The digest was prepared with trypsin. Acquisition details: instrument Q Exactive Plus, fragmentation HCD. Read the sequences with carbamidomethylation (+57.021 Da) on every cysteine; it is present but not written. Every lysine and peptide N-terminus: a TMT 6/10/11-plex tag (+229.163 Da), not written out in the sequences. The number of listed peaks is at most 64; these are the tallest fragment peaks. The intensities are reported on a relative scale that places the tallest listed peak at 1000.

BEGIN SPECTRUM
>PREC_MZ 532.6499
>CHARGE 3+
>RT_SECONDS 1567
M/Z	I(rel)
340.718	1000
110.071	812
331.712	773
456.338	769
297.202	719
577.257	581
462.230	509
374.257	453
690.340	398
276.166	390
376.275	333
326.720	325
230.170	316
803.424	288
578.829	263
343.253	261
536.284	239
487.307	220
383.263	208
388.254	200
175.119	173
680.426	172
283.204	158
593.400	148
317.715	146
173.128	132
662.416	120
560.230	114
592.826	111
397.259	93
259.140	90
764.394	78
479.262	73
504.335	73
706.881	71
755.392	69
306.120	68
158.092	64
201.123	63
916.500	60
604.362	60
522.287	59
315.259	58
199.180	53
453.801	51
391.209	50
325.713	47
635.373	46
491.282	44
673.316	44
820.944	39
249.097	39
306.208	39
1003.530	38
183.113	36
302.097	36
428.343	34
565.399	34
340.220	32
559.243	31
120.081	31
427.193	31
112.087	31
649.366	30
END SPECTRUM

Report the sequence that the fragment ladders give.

Neutral mass 1594.928 Da (precursor m/z 532.6499, 3+).

Starting from water plus a proton (19.018), the y series reads from the C-terminus:
y1 175.119: +156.101 = R
y2 276.166: +101.047 = T
y? 462.230: +186.064 = a gap consistent with W, or A + D, or E + G
y? 577.257: +115.027 = tentatively D
y? 690.340: +113.083 = L/I
y? 803.424: +113.084 = L/I
y? 916.500: +113.076 = L/I
MH+ exceeds the last y ion by 679.44, corresponding to residues not identified by this step

b ions read from the N-terminal end; the starting point is a proton (1.007):
b1 343.253: +342.246 = L/I with the terminal +229.16
b2 456.338: +113.085 = L/I
b3 593.400: +137.062 = H
b4 680.426: +87.026 = S

Putting the steps together: LLHSLLL<115.027><186.064>TR. This is not a full sequence. Each L may be isoleucine.

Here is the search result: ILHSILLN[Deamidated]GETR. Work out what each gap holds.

N[Deamidated] accounts for the 115.027 gap (calc. 115.027).
GE accounts for the 186.064 gap (calc. 186.064).
Its calculated mass is 1594.925 Da, and the precursor gives 1594.928.

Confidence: confident
Peak annotations: {"110.071": "imm. H", "112.087": "imm. R-NH3", "158.092": "y1-NH3", "173.128": "internal SI-CO", "175.119": "y1", "183.113": "internal SI-H2O", "201.123": "internal SI", "230.170": "cleaved tag", "259.140": "y2-NH3", "276.166": "y2", "297.202": "b3++", "302.097": "internal N[Deamidated]GE", "315.259": "a1", "331.712": "b4-H2O++", "340.718": "b4++", "343.253": "b1", "388.254": "b5-H2O++", "397.259": "b5++", "428.343": "a2", "453.801": "b6++", "456.338": "b2", "462.230": "y4", "559.243": "y5-H2O", "560.230": "y5-NH3", "565.399": "a3", "577.257": "y5", "593.400": "b3", "662.416": "b4-H2O", "673.316": "y6-NH3", "680.426": "b4", "690.340": "y6", "803.424": "y7", "916.500": "y8"}